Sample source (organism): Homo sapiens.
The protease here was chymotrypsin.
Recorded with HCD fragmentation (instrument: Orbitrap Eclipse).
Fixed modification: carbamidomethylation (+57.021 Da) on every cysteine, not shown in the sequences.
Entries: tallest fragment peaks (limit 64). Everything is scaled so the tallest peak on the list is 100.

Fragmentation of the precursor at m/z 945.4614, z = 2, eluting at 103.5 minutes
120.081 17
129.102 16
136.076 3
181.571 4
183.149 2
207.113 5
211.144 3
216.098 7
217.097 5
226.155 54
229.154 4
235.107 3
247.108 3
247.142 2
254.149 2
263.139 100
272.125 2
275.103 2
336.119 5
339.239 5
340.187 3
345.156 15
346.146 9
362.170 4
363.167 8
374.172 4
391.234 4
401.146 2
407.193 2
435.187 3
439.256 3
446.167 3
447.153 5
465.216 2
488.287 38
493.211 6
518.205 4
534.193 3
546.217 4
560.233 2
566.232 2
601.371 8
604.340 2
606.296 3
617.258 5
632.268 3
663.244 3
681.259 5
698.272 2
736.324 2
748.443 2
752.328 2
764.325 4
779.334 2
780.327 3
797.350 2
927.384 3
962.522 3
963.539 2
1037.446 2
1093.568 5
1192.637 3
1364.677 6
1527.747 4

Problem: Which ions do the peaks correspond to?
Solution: 263.139 = y2 +PF; 391.234 = y3 +K; 488.287 = y4 +P; 601.371 = y5 +I; 748.443 = y6 +F; 962.522 = y8 +DV; 1093.568 = y9 +M; 1192.637 = y10 +V; 1364.677 = y12 +GD; 1527.747 = y13 +Y; 235.107 = b2 +FS; 363.167 = b3 +Q; 698.272 = b6 +YGD; 797.350 = b7 +V; 217.097 = b2-H2O; 345.156 = b3-H2O; 346.146 = b3-NH3; 566.232 = b5-NH3; 681.259 = b6-NH3; 779.334 = b7-H2O; 780.327 = b7-NH3; 207.113 = a2; 183.149 = int. IP-CO; 211.144 = int. IP; 216.098 = int. SQ; 226.155 = int. PK; 247.142 = int. VF; 272.125 = int. GDV; 336.119 = int. YGD; 339.239 = int. IPK; 362.170 = int. DVF; 435.187 = int. YGDV; 493.211 = int. MDVF; 120.081 = F immonium; 136.076 = Y immonium

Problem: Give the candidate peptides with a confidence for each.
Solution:
1. FSQYGDVMDVFIPKPF	99%

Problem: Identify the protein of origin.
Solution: TAR DNA-binding protein 43 (TARDBP, Q13148), residues 211 to 226.

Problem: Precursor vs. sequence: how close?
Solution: The error is +0.7 ppm relative to the theoretical m/z of 945.4608.

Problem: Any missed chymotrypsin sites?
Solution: The number of missed sites is 3: after F1, Y4 and F11.